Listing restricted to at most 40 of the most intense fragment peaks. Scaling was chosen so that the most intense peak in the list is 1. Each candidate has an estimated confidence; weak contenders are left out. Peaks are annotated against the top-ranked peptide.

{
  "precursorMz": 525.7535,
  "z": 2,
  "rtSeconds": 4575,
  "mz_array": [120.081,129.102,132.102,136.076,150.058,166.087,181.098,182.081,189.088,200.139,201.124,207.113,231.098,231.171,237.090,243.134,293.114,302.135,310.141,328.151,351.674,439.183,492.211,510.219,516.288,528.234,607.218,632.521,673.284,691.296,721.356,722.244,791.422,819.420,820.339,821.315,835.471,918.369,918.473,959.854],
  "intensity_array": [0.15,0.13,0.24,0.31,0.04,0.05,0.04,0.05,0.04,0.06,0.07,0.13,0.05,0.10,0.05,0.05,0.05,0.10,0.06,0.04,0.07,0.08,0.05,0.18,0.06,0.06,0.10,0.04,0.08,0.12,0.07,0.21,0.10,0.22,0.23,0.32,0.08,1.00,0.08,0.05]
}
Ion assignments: y1 132.102, y2 231.171, b3 328.151, b5 528.234, b6 691.296, b7 820.339, b3-H2O 310.141, b4-H2O 439.183, b5-H2O 510.219, b6-H2O 673.284, int TEA 302.135, immonium Y 136.076
Top hit: EPTEAYEVL
How sure: 0.99
Mods: none
Chemical formula: C47H71N9O18
Calculated mass: 1049.4917 Da
Precursor error: +0.7 ppm
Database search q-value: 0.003
Protein match: Coatomer subunit gamma-1 (COPG1, Q9Y678)
Residues: 682-690
Measured neutral mass: 1049.492 Da
Stretches of unproven order: E1-T3, E4-A5

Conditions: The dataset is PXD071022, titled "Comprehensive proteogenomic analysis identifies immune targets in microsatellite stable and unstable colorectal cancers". The sample material stems from Homo sapiens. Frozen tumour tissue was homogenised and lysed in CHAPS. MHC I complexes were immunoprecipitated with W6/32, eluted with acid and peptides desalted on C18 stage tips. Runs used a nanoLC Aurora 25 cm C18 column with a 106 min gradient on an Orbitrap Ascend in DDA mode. Experimental condition: material: primary tumor tissue (large intestine); clinical group: colorectal adenocarcinoma; extract: HLA class I peptides (W6/32 immunoprecipitation). Data were acquired on peptides that had not been treated with a protease. Spectrometer: Orbitrap Ascend.